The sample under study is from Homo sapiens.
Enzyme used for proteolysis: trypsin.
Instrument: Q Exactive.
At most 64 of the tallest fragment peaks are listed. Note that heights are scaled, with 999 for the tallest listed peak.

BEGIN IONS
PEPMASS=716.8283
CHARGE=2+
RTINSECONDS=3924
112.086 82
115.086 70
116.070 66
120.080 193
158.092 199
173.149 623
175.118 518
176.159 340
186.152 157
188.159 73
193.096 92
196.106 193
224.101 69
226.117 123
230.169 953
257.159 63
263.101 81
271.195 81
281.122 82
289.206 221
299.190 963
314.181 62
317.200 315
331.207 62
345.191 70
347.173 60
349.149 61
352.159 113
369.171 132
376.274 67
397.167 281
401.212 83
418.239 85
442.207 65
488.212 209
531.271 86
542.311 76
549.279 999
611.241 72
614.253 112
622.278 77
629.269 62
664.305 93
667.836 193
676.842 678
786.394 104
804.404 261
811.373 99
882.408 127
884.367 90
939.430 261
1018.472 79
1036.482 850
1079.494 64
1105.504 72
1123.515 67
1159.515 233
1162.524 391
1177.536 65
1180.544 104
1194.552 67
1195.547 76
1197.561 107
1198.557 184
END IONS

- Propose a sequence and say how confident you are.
    (tmt)-S(ph)PGAFDMSGVR [99%]

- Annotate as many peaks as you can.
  [(175.118, "y1"), (331.207, "y3"), (418.239, "y4"), (549.279, "y5"), (664.305, "y6"), (811.373, "y7"), (882.408, "y8"), (939.430, "y9"), (1036.482, "y10"), (397.167, "b1"), (622.278, "b4"), (884.367, "b6"), (158.092, "y1-NH3"), (257.159, "y2-NH3"), (314.181, "y3-NH3"), (401.212, "y4-NH3"), (531.271, "y5-H2O"), (1018.472, "y10-H2O"), (786.394, "b6-H3PO4"), (369.171, "a1"), (667.836, "p-H3PO4^2"), (226.117, "int PGA"), (488.212, "int PGAFD"), (112.086, "R-NH3 immonium"), (120.080, "F immonium"), (230.169, "whole tag")]

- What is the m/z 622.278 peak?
  mz=622.278; ion=b4; description=the first 4 residues (SPGA), charge 1+

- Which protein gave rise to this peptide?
  Epsin-1 (EPN1, Q9Y6I3), residues 435 to 445.

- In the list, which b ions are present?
  b1, b4 and b6.